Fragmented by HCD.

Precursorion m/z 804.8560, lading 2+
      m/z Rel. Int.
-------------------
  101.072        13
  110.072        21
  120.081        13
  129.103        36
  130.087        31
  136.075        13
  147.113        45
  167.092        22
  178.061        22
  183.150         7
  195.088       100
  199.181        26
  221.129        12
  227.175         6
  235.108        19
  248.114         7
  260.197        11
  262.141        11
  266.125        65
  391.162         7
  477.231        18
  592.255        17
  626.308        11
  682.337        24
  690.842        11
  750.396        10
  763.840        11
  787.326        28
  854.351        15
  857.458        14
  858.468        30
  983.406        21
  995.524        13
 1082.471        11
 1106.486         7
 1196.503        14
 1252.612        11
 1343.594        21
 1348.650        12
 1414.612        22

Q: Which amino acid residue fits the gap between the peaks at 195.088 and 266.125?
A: A difference of 71.037 is observed; it matches alanine (A), residue mass 71.037.

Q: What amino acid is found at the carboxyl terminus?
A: Lysine, written K.

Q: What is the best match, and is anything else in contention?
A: GHAFNVEFDDSQDK (prob. 99%)

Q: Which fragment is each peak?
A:
y1+ 147.11
y2+ 262.14
y4+ 477.23
y5+ 592.26
y7+ 854.35
y8+ 983.41
y9+ 1082.47
y10+ 1196.50
y11+ 1343.59
y12+ 1414.61
b2+ 195.09
b3+ 266.13
b6+ 626.31
y1-H2O+ 129.10
y1-NH3+ 130.09
b3-H2O+ 248.11
a2+ 167.09
imm. Q 101.07
imm. H 110.07
imm. F 120.08